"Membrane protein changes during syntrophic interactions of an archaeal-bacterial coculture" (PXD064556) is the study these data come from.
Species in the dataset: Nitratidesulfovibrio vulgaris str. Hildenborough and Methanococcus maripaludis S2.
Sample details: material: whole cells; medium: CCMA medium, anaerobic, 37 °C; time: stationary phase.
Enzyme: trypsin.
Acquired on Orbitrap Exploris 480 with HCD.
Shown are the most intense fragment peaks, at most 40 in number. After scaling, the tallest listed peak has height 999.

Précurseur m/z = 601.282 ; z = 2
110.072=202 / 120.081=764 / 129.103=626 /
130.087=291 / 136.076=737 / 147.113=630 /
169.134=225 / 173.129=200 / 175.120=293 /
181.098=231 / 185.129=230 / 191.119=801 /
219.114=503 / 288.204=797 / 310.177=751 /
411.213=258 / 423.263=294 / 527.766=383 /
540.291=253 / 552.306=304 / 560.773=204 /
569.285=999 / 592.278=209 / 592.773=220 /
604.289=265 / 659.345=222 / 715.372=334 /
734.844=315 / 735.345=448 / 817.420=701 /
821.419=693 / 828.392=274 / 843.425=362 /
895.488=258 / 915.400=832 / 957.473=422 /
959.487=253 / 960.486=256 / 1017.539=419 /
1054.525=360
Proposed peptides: {"M[Oxidation]PNQYEIYK": 0.90}
Molecular formula: C54H80N12O17S; Calculated mass: 1200.5485 Da; Share of listed intensity explained: 44%; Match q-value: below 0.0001
Fragment ions: y1 +K 147.113; y2 +Y 310.177; y3 +I 423.263; y4 +E 552.306; y5 +Y 715.372; y6 +Q 843.425; y7 +N 957.473; y8 +P 1054.525; y8(2+) 527.766; y1-H2O 129.103; y1-NH3 130.087; b2-CH4SO 181.098; b7-CH4SO 828.392; precursor-CH4SO(2+) 569.285; precursor-H2O(2+) 592.278; precursor-NH3(2+) 592.773; Imm-Y 136.076